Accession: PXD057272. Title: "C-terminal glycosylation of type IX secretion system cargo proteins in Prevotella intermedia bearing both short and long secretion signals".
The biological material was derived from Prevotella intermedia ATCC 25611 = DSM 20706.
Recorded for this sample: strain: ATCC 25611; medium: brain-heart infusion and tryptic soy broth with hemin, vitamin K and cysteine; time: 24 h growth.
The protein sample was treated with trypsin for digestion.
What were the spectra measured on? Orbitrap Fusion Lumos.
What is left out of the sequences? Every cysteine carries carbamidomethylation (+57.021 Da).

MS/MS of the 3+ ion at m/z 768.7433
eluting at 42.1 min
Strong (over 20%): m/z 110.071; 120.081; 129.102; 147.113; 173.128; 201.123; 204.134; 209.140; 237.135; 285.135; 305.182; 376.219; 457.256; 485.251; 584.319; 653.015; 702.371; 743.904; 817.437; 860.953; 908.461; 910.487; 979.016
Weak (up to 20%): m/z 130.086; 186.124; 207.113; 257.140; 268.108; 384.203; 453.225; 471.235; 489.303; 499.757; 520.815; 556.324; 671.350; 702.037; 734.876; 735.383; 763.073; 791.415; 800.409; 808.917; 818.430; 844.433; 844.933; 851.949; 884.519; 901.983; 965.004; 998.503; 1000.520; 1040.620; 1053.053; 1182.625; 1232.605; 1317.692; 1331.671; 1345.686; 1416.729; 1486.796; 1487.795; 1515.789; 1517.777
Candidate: SLFHVSFPYADRPVAQIATGK (0.99)
Error: +0.8 ppm | Cleavages seen: 15 of 20 | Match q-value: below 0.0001 | Stretches of unproven order: S1-L2, P8-D11, P13-V14
Identified fragments: imm. H = 110.071 | imm. F = 120.081 | y1-H2O+ = 129.102 | y1-NH3+ = 130.086 | y1+ = 147.113 | a2+ = 173.128 | y2-H2O+ = 186.124 | b2+ = 201.123 | y2+ = 204.134 | HV-CO internal = 209.140 | HV internal = 237.135 | FH-CO internal = 257.140 | FH internal = 285.135 | y3+ = 305.182 | y4+ = 376.219 | FHV internal = 384.203 | a4+ = 457.256 | FHVS internal = 471.235 | b4+ = 485.251 | y5+ = 489.303 | y10++ = 520.815 | a5+ = 556.324 | b5+ = 584.319 | y18+++ = 653.015 | b6+ = 671.350 | y19+++ = 702.037 | y19+++ isotope = 702.371 | y14-NH3++ = 735.383 | y14++ = 743.904 | parent-NH3+++ = 763.073 | b7-H2O+ = 800.409 | b14++ = 808.917 | y15++ = 817.437 | b15++ = 844.433 | b15++ isotope = 844.933 | y16-H2O++ = 851.949 | y16++ = 860.953 | y9+ = 884.519 | y17-NH3++ = 901.983 | b16++ = 908.461 | y17++ = 910.487 | b17++ = 965.004 | y18++ = 979.016 | b18++ = 1000.520 | y10+ = 1040.620 | y14+ = 1486.796 | y14+ isotope = 1487.795